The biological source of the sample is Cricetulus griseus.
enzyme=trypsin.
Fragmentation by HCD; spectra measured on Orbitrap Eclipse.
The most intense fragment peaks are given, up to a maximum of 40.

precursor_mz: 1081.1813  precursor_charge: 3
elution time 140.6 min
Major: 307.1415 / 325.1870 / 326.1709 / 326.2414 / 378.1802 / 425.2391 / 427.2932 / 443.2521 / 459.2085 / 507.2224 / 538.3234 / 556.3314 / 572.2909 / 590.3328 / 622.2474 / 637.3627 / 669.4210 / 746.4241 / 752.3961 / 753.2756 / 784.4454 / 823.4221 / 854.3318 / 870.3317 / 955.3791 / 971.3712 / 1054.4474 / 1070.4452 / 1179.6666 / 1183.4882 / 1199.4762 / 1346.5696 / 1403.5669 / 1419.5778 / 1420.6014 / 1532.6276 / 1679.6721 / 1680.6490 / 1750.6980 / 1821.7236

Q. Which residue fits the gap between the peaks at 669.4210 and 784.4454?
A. They sit 115.0244 apart, and that matches aspartate (D) (residue mass 115.0269).

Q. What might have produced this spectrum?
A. VIITEIDPINALQAAM[Oxidation]EGYEVTTMDEAC[Carbamidomethyl]K
Reliability: 99%

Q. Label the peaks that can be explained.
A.
m/z 307.14: y2
m/z 325.19: internal PIN
m/z 326.17: internal IDP
m/z 326.24: b3
m/z 378.18: y3
m/z 427.29: b4
m/z 459.21: internal TEID
m/z 507.22: y4
m/z 538.32: b5-H2O
m/z 556.33: b5
m/z 622.25: y5
m/z 637.36: internal PINALQ
m/z 669.42: b6
m/z 753.28: y6
m/z 784.45: b7
m/z 854.33: y7
m/z 955.38: y8
m/z 1054.45: y9
m/z 1179.67: b11
m/z 1183.49: y10
m/z 1346.57: y11
m/z 1403.57: y12
m/z 1532.63: y13
m/z 1679.67: y14
m/z 1750.70: y15
m/z 1821.72: y16

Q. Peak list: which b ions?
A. b3, b4, b5, b6, b7 and b11.

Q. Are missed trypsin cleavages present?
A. No site was missed.

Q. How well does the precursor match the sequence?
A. The error is -0.6 ppm, given a calculated m/z of 1081.1819.

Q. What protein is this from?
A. Adenosylhomocysteinase (Ahcy, G3HAN8), residues 239 to 267.